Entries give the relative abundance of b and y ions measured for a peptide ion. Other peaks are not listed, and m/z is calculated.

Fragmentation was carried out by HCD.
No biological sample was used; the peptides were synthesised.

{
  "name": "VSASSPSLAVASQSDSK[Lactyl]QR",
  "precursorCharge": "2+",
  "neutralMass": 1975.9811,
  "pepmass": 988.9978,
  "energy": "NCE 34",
  "mass_to_charge": [175.12, 187.11, 258.14, 303.18, 503.29, 590.33, 705.35, 792.38, 920.44, 1007.48, 1078.51, 1177.58, 1248.62, 1361.70, 1448.73, 1545.79, 1632.82],
  "ab": [187, 115, 56, 59, 43, 423, 82, 207, 147, 582, 999, 648, 651, 126, 129, 728, 94],
  "label": ["y1+", "b2+", "b3+", "y2+", "y3+", "y4+", "y5+", "y6+", "y7+", "y8+", "y9+", "y10+", "y11+", "y12+", "y13+", "y14+", "y15+"]
}

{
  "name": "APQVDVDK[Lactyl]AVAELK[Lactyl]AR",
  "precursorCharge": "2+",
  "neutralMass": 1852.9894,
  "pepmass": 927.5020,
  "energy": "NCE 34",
  "mass_to_charge": [169.10, 175.12, 246.16, 297.16, 396.22, 446.27, 511.25, 559.36, 610.32, 688.40, 725.35, 759.44, 858.50, 891.98, 925.46, 929.54, 996.50, 1129.66, 1244.68, 1343.75, 1408.73, 1458.78, 1557.85, 1685.91],
  "ab": [182, 196, 130, 381, 261, 121, 306, 242, 101, 174, 84, 610, 508, 67, 116, 669, 44, 659, 873, 470, 26, 999, 452, 158],
  "label": ["b2+", "y1+", "y2+", "b3+", "b4+", "y3+", "b5+", "y4+", "b6+", "y5+", "b7+", "y6+", "y7+", "y15++", "b8+", "y8+", "b9+", "y9+", "y10+", "y11+", "b13+", "y12+", "y13+", "y14+"]
}

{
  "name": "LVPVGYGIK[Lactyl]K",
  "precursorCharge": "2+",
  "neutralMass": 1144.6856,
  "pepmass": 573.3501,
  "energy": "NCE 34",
  "mass_to_charge": [147.11, 213.16, 310.21, 340.70, 347.23, 418.75, 460.31, 467.27, 516.81, 517.33, 680.40, 737.42, 836.49, 933.54],
  "ab": [57, 88, 7, 3, 261, 10, 45, 438, 6, 157, 89, 999, 325, 411],
  "label": ["y1+", "b2+", "b3+", "y5++", "y2+", "y7++", "y3+", "y8++", "y9++", "y4+", "y5+", "y6+", "y7+", "y8+"]
}

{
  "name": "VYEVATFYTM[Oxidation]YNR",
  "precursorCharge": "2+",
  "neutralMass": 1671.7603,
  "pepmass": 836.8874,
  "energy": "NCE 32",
  "mass_to_charge": [175.12, 263.14, 289.16, 392.18, 452.23, 491.25, 599.26, 663.33, 700.31, 863.37, 1010.44, 1074.51, 1111.49, 1182.52, 1281.59, 1410.64],
  "ab": [171, 999, 117, 444, 143, 56, 95, 22, 180, 119, 133, 12, 219, 107, 122, 24],
  "label": ["y1+", "b2+", "y2+", "b3+", "y3+", "b4+", "y4+", "b6+", "y5+", "y6+", "y7+", "b9+", "y8+", "y9+", "y10+", "y11+"]
}

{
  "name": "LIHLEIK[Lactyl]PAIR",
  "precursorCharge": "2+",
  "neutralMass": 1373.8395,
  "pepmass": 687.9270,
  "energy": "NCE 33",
  "mass_to_charge": [175.12, 227.18, 288.20, 359.24, 364.23, 385.25, 456.29, 460.28, 477.32, 574.84, 606.36, 631.39, 656.41, 719.45, 769.49, 898.54, 919.56, 1011.62, 1087.65, 1148.68, 1200.74],
  "ab": [131, 44, 11, 12, 623, 8, 245, 7, 82, 974, 105, 56, 220, 36, 352, 999, 31, 989, 7, 225, 9],
  "label": ["y1+", "b2+", "y2+", "y3+", "b3+", "y6++", "y4+", "b7++", "b4+", "y9++", "b5+", "y10++", "y5+", "b6+", "y6+", "y7+", "b7+", "y8+", "b9+", "y9+", "b10+"]
}

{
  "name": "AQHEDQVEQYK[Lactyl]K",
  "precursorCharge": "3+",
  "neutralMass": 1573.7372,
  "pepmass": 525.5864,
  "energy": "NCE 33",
  "mass_to_charge": [147.11, 200.10, 255.65, 291.12, 337.16, 347.23, 355.15, 404.68, 466.20, 469.20, 510.29, 581.23, 638.35, 688.33, 709.29, 767.39, 808.36, 866.46, 937.40, 1065.46, 1109.55, 1228.52],
  "ab": [153, 41, 12, 80, 146, 551, 147, 29, 148, 10, 491, 317, 372, 8, 999, 665, 238, 99, 65, 14, 7, 14],
  "label": ["y1+", "b2+", "y3++", "b5++", "b3+", "y2+", "b6++", "b7++", "b4+", "b8++", "y3+", "b5+", "y4+", "y10++", "b6+", "y5+", "b7+", "y6+", "b8+", "b9+", "y8+", "b10+"]
}

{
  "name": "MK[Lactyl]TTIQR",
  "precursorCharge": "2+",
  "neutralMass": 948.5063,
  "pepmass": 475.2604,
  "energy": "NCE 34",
  "mass_to_charge": [175.12, 303.18, 332.16, 409.74, 416.26, 433.21, 517.31, 534.26, 618.36, 818.47],
  "ab": [185, 63, 125, 27, 68, 31, 216, 5, 999, 289],
  "label": ["y1+", "y2+", "b2+", "y6++", "y3+", "b3+", "y4+", "b4+", "y5+", "y6+"]
}

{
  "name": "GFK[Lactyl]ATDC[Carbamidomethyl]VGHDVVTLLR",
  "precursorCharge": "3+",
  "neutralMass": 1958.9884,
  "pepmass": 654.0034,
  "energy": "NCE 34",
  "mass_to_charge": [175.12, 205.10, 288.20, 405.21, 426.68, 476.25, 476.78, 502.33, 505.29, 554.83, 601.40, 700.47, 815.50, 952.56, 1009.58, 1108.65],
  "ab": [646, 201, 160, 499, 52, 63, 130, 200, 131, 61, 213, 300, 590, 355, 999, 165],
  "label": ["y1+", "b2+", "y2+", "b3+", "b7++", "b4+", "y8++", "y4+", "y9++", "y10++", "y5+", "y6+", "y7+", "y8+", "y9+", "y10+"]
}

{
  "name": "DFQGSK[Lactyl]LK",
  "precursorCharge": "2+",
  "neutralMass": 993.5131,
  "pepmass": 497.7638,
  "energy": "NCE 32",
  "mass_to_charge": [147.11, 260.20, 263.10, 302.69, 366.72, 391.16, 440.25, 448.18, 460.31, 547.34, 604.37, 732.43, 735.33, 848.41],
  "ab": [295, 220, 256, 5, 29, 32, 37, 16, 90, 125, 999, 409, 2, 6],
  "label": ["y1+", "y2+", "b2+", "y5++", "y6++", "b3+", "y7++", "b4+", "y3+", "y4+", "y5+", "y6+", "b6+", "b7+"]
}